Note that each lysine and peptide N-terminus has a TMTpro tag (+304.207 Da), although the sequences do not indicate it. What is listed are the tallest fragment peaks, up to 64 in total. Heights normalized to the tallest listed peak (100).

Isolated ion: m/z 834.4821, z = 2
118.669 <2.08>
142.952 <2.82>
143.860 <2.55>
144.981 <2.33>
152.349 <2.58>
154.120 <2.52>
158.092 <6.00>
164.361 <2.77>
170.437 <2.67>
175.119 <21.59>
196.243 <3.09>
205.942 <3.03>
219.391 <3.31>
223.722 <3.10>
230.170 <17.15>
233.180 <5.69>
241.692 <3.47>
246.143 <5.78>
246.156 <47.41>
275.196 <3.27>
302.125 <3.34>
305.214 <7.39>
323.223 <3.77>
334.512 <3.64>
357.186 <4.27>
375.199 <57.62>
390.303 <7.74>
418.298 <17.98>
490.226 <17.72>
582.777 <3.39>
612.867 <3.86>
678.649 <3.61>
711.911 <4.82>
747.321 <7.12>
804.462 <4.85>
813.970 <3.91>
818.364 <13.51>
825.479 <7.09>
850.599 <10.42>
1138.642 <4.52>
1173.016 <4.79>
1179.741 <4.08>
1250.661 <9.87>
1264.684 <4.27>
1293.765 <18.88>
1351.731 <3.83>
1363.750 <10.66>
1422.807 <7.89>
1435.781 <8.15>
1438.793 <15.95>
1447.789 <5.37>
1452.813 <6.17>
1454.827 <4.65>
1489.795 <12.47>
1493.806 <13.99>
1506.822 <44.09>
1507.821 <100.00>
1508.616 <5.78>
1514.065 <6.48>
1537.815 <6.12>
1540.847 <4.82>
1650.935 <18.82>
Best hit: IKAQEDEAR
Confidence: secure
Lower-ranked matches: -
Chemical formula: C59[13C]14H124N16[15N]4O23
Theoretical neutral mass: 1666.9499 Da
Backbone bonds with an ion: 7 of 8
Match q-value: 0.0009
Species: Mus musculus
Observed mass: 1666.950 Da
Residues whose order the peaks leave open: Q4-E5
Peak annotations:
175.119 → y1+ +R
246.156 → y2+ +A
375.199 → y3+ +E
490.226 → y4+ +D
747.321 → y6+ +QE
818.364 → y7+ +A
1250.661 → y8+ +K
418.298 → b1+ +I
850.599 → b2+ +K
1293.765 → b6+
1422.807 → b7+ +E
711.911 → b7++
158.092 → y1-NH3+
357.186 → y3-H2O+
390.303 → a1+
825.479 → parent-H2O++
305.214 → tag ion

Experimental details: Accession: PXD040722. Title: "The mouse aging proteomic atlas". Organism: Mus musculus. Sample conditions: strain: C57BL/6J; genotype: wild type; mixed in run: ages 6, 15, 24 and 30 months. Protein digestion was performed with trypsin. Acquired on Orbitrap Fusion Lumos.